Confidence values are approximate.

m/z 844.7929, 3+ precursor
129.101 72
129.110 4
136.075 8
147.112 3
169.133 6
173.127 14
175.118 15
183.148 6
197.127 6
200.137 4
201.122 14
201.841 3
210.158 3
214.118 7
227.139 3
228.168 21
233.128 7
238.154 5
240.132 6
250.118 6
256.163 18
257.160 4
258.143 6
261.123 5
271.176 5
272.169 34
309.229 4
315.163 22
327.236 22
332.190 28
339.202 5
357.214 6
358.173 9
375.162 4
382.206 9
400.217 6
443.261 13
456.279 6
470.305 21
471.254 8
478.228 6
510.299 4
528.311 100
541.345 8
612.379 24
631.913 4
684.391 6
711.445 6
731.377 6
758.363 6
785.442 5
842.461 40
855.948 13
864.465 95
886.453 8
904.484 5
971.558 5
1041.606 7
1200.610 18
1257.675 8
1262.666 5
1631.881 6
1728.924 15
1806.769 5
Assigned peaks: 129.101 y1-H2O, 136.075 immonium Y, 147.112 y1, 169.133 VP-CO internal, 173.127 VT-CO internal, 197.127 VP internal, 200.137 AK internal, 201.122 VT internal, 210.158 b2-H2O, 214.118 VN internal, 228.168 b2, 233.128 YP-CO internal, 257.160 y2-H2O, 258.143 y2-NH3, 261.123 YP internal, 309.229 b3-H2O, 315.163 y3-NH3, 327.236 b3, 332.190 y3, 358.173 YPP internal, 375.162 NYP internal, 382.206 PVGQ internal, 471.254 PPYI internal, 478.228 TVNY internal, 528.311 y5, 684.391 y7, 785.442 y8, 842.461 y9, 855.948 y17-NH3++, 864.465 y17++, 1041.606 y11, 1257.675 y13, 1728.924 b16-H2O
Top candidate: VKVTVNYPPYISEAKGTGVPVGQK with an M+1 precursor (likely); alternatively VKVTVN(deam)YPPYISEAKGTGVPVGQK (long shot)
A deamidated peptide is hard to tell from a heavier isotope of the unmodified one.
Observed mass: 2531.357 Da (M+1 peak)

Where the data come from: The sample comes from Homo sapiens. Peptides were generated by digestion with trypsin. For these spectra the fragmentation method was HCD.